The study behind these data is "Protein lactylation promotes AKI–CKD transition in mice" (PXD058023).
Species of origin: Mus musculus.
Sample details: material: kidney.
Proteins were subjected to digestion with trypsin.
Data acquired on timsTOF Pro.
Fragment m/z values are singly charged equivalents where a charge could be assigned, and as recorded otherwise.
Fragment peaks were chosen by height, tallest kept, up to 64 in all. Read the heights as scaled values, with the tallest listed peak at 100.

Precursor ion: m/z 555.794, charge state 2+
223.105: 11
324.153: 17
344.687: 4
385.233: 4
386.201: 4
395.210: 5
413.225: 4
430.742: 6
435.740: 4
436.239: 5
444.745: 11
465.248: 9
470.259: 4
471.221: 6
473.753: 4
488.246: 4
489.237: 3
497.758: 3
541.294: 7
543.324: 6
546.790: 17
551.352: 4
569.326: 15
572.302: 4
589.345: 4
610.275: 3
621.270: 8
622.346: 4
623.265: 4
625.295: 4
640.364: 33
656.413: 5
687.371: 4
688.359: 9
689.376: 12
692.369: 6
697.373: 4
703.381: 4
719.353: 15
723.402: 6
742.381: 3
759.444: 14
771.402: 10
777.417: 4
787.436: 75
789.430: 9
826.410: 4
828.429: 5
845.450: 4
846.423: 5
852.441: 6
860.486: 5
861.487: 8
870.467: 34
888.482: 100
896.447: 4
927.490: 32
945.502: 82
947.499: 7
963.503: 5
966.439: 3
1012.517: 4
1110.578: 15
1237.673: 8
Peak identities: {"y2": 223.105, "y3": 324.153, "b8-H2O++": 435.740, "b8-NH3++": 436.239, "b8++": 444.745, "int. PASK(+86.04)": 470.259, "y4": 471.221, "int. PASK(+86.04)A": 541.294, "parent-H2O++": 546.790, "b5": 569.326, "b6-H2O": 622.346, "b6": 640.364, "b7": 787.436, "y7-NH3": 826.410, "a8": 860.486, "b8-H2O": 870.467, "b8": 888.482, "y8-H2O": 896.447, "b9-H2O": 927.490, "b9": 945.502, "parent": 1110.578}
Sequence: VPASK(+86.04)AFTGF
Assignment confidence: 0.85
Also possible: -
Matched intensity: 66%; Backbone bonds with an ion: 5 of 9; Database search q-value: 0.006; Protein: Medium-chain specific acyl-CoA dehydrogenase, mitochondrial (Acadm, P45952); Protein's organism: Mus musculus; Precursor neutral mass: 1109.573 Da